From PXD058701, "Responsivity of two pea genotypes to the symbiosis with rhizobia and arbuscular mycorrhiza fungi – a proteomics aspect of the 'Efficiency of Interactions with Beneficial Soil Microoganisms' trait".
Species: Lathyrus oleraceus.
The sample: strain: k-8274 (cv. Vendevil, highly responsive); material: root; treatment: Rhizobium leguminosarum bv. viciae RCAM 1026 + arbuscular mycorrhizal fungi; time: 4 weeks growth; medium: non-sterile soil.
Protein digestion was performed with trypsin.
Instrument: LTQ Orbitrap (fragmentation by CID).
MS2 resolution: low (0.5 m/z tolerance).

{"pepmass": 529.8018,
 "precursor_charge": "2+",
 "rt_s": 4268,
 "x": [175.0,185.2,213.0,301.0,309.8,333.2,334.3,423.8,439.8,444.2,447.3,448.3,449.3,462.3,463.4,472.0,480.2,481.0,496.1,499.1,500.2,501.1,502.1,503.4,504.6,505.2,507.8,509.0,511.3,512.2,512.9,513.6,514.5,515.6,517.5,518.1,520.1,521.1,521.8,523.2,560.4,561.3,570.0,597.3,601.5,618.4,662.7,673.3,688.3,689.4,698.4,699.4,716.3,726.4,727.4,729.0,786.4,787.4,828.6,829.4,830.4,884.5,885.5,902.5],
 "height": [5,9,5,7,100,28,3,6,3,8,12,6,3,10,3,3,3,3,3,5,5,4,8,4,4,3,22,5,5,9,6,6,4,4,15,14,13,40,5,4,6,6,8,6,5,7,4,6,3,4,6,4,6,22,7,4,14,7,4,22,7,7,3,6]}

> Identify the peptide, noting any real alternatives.
VILDRETGR (confidence 98%)

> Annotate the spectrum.
- y1, 175.0
- a2, 185.2
- y5++, 309.8
- y3, 333.2
- y4-H2O, 444.2
- y4, 462.3
- y4 iso1, 463.4
- precursor-H2O++, 521.1
- b5, 597.3
- y5, 618.4
- a6, 698.4
- y6-NH3, 716.3
- b6, 726.4
- b6 iso1, 727.4
- y7-NH3, 829.4
- y7-NH3 iso1, 830.4
- b8, 884.5
- b8 iso1, 885.5

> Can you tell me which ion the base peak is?
At m/z 309.8: y5++, corresponding to the last 5 residues (RETGR), charge 2+.

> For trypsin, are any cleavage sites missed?
n = 1; after R5.

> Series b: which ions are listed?
b5, b6 and b8.

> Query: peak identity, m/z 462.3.
The ion observed at m/z 462.3 is y4. It represents the last 4 residues (ETGR), charge 1+.